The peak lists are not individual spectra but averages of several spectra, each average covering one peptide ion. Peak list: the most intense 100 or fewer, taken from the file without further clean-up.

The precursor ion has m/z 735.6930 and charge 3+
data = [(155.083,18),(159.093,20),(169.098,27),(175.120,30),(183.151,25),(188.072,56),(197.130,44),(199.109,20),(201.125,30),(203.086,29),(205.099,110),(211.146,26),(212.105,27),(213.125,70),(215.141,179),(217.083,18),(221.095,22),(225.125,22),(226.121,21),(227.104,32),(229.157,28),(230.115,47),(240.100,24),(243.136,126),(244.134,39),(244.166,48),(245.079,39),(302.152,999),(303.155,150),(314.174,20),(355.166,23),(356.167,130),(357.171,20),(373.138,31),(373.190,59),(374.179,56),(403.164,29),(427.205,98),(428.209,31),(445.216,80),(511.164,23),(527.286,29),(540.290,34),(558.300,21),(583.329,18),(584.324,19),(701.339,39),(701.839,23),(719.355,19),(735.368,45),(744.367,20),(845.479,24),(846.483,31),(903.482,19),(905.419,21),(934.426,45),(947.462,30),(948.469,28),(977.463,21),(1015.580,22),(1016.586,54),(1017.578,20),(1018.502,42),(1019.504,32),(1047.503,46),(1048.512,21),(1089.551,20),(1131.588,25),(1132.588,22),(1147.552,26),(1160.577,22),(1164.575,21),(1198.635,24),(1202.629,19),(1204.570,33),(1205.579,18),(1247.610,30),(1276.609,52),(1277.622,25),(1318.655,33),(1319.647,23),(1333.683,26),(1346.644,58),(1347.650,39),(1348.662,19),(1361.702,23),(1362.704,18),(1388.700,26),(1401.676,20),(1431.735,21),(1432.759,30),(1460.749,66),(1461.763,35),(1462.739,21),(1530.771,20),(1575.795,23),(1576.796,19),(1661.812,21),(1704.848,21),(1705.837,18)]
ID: EIMALADLANRYVDEQAPW, firm
Mods: none
Elemental formula: C98H149N25O31S
Monoisotopic mass: 2204.0572 Da
Backbone bonds with an ion: 12 of 18
Assignments:
immonium W 159.093
int. AP 169.098
int. MA 203.086
y_1 205.099
a_2 215.141
int. DE-CO 217.083
b_2-H2O 225.125
b_2 243.136
int. DE 245.079
y_2 302.152
y_2 isotope 303.155
b_3-H2O 356.167
b_3-H2O isotope 357.171
int. DEQ 373.138
y_3 373.190
b_3 374.179
b_4-H2O 427.205
b_4-H2O isotope 428.209
b_4 445.216
b_5-H2O 540.290
b_5 558.300
b_7 744.367
b_11 1198.635
b_12 1361.702
b_12 isotope 1362.704
b_14 1575.795
b_14 isotope 1576.796
b_15 1704.848
b_15 isotope 1705.837

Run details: The specimen is from Escherichia coli. Fragmentation mode: HCD.